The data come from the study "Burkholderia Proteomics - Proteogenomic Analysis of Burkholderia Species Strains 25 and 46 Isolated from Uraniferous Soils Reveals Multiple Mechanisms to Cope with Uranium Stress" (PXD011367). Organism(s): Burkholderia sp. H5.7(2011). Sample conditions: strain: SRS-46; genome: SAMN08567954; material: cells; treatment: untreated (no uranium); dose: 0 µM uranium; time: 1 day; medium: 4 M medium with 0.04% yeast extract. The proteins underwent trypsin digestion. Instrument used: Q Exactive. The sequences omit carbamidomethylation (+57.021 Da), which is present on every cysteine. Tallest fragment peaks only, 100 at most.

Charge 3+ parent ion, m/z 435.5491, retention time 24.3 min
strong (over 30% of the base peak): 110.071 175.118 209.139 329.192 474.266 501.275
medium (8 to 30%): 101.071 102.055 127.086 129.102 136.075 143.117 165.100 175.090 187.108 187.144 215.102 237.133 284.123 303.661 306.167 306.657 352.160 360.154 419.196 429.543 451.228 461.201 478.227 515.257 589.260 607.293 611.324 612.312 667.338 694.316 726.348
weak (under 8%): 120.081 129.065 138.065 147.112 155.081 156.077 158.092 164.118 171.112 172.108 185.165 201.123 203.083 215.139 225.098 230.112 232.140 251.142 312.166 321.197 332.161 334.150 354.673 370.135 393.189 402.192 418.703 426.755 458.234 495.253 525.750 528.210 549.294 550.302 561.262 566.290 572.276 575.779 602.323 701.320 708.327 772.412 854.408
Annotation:
| m/z | ion |
|---|---|
| 101.071 | imm(Q) |
| 102.055 | imm(E) |
| 110.071 | imm(H) |
| 143.117 | int(GL-CO) |
| 158.092 | y1-NH3 |
| 171.112 | int(GL) |
| 175.118 | y1 |
| 187.108 | int(VD-CO) |
| 209.139 | a2 |
| 215.102 | int(VD) |
| 237.133 | b2 |
| 306.167 | y5++ |
| 334.150 | b3-H2O |
| 352.160 | b3 |
| 354.673 | y6-H2O++ |
| 418.703 | y7-H2O++ |
| 419.196 | y7-NH3++ |
| 429.543 | precursor-H2O+++ |
| 451.228 | b4 |
| 474.266 | y4 |
| 525.750 | y9-H2O++ |
| 575.779 | y10-NH3++ |
| 611.324 | y5 |
| 694.316 | b6 |
| 726.348 | y6 |
| 854.408 | y7 |
Peptide call: HVDVQDHGLER - 99%
Theoretical neutral mass: 1303.6269 Da | Mass error: -1.1 ppm | Share of listed intensity explained: 49% | Bond coverage: 7 of 10 | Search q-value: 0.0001 | Precursor neutral mass: 1303.625 Da